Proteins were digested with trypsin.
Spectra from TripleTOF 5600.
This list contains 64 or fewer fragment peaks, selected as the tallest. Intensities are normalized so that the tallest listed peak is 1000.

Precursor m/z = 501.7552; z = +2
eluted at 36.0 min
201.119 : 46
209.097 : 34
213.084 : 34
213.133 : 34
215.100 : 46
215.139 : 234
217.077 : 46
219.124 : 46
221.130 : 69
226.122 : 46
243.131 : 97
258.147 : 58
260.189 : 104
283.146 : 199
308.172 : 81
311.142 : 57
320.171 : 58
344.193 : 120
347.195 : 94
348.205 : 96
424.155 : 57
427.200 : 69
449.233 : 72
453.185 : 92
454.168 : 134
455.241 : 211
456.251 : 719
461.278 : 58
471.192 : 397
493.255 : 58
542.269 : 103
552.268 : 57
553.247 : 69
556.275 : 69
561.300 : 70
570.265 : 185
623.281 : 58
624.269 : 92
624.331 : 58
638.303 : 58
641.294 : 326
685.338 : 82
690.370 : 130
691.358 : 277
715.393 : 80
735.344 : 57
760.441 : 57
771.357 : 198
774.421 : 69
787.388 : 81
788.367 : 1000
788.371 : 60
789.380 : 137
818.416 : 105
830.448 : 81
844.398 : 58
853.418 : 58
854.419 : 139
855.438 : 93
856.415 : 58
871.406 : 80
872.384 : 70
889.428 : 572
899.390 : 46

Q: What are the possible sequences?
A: ITFAVHSNN
Match confidence: 99%
Alternatives: none

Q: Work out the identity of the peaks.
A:
b2	215.139
int AVH	308.172
b3-H2O	344.193
y4-H2O	453.185
y4-NH3	454.168
int FAVH	455.241
y4	471.192
y5-NH3	553.247
y5	570.265
y6-H2O	623.281
y6-NH3	624.269
y6	641.294
y7-NH3	771.357
y7	788.367
b8-NH3	853.418
y8-H2O	871.406
y8-NH3	872.384
y8	889.428